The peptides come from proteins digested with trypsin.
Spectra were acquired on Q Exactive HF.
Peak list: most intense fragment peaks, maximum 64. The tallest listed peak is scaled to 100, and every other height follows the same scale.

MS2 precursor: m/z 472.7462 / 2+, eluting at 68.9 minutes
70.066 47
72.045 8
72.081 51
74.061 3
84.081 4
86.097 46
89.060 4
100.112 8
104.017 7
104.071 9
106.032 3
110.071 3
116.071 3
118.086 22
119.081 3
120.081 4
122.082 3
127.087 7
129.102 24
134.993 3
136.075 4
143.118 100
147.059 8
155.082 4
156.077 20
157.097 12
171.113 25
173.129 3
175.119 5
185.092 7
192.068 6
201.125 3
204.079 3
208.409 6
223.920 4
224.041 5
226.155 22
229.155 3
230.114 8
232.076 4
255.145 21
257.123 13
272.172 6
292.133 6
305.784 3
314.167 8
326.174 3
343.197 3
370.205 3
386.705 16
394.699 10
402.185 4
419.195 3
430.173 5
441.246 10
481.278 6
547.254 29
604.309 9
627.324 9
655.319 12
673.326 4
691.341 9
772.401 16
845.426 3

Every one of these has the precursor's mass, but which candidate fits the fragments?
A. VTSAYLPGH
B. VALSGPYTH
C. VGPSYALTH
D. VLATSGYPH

VGPSYALTH, option C. Ion types: b and y; matched: 3 for A, 4 for B, 9 for C and 2 for D.

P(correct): 99%
Matched peaks:
  70.07 Imm-P
  72.08 Imm-V
  74.06 Imm-T
  86.10 Imm-L/I
  110.07 Imm-H
  127.09 int(GP-CO)
  129.10 a2
  136.08 Imm-Y
  155.08 int(GP)
  156.08 y1
  157.10 b2
  185.09 int(PS)
  226.16 a3
  257.12 y2
  370.21 y3
  394.70 y7²⁺
  419.20 int(PSYA)
  441.25 y4
  604.31 y5
  673.33 y6-H2O
  691.34 y6
  845.43 y8